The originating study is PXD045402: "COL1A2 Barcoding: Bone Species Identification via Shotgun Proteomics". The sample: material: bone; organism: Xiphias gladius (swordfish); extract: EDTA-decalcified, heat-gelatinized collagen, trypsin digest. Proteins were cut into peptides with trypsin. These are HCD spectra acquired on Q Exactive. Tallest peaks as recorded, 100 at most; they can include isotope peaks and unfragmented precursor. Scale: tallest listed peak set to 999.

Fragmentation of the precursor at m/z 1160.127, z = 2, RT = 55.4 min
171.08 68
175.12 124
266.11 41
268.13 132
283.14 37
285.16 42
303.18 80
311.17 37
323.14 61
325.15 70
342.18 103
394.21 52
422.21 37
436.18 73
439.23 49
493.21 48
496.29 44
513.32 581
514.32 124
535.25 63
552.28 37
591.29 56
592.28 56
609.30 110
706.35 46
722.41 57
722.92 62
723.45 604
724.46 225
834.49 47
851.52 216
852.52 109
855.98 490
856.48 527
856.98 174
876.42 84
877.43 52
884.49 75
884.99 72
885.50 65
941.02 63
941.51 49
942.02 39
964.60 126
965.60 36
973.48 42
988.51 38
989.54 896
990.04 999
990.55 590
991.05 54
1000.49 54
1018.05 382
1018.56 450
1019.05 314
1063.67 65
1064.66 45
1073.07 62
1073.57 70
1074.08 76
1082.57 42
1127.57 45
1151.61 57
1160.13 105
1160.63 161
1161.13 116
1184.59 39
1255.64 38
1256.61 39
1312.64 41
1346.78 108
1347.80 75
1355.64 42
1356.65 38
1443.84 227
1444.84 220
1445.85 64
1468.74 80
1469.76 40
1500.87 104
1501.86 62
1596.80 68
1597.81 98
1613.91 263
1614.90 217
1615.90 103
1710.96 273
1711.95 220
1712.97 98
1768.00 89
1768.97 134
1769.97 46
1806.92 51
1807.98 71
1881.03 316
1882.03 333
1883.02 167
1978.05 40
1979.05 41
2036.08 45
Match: GVQGPP[Oxidation]GPP[Oxidation]GPPGEVIQPLPIQR
Reliability: 90%
Modifications: oxidation on P6 and oxidation on P9
Chemical formula: C104H167N29O31
Calculated mass: 2318.2383 Da
Backbone bonds with an ion: 16 of 22
Stretches of unproven order: G1-Q3, P12-E14, P18-L19, P20-I21
Peak identities: y1+ (175.12), y2+ (303.18), y4+ (513.32), y6+ (723.45), y7+ (851.52), y8+ (964.60), y9+ (1063.67), y12+ (1346.78), y13+ (1443.84), y13++ (722.41), y14+ (1500.87), y15+ (1613.91), y16+ (1710.96), y16++ (855.98), y17+ (1768.00), y17++ (884.49), y18+ (1881.03), y18++ (941.02), y19++ (989.54), y20++ (1018.05), b3+ (285.16), b4+ (342.18), b5+ (439.23), b6+ (552.28), b7+ (609.30), b8+ (706.35), b10+ (876.42), b11+ (973.48), b14+ (1256.61), b16+ (1468.74), b17+ (1596.80), b19+ (1806.92), y4-NH3+ (496.29), y7-NH3+ (834.49), y21-H2O++ (1073.07), b3-NH3+ (268.13), b4-NH3+ (325.15), b5-NH3+ (422.21), b6-NH3+ (535.25), b7-H2O+ (591.29), b7-NH3+ (592.28), precursor-NH3++ (1151.61), precursor++ (1160.13), internal-P[Oxidation]G (171.08), internal-QGP (283.14), y4+ 13C (514.32), y6+ 13C (724.46), y7+ 13C (852.52), y16++ 13C (856.48), y16++ 13C2 (856.98), y17++ 13C (884.99), y17++ 13C2 (885.50), y8+ 13C (965.60), y19++ 13C (990.04), y19++ 13C2 (990.55), y19++ 13C3 (991.05), y20++ 13C (1018.56), y20++ 13C2 (1019.05), y9+ 13C (1064.66), y21-H2O++ 13C (1073.57), y21-H2O++ 13C2 (1074.08), precursor++ 13C (1160.63), precursor++ 13C2 (1161.13), y13+ 13C (1444.84), y13+ 13C2 (1445.85), b16+ 13C (1469.76), b17+ 13C (1597.81), y15+ 13C (1614.90), y15+ 13C2 (1615.90), y16+ 13C (1711.95), y16+ 13C2 (1712.97), y18+ 13C (1882.03), y18+ 13C2 (1883.02)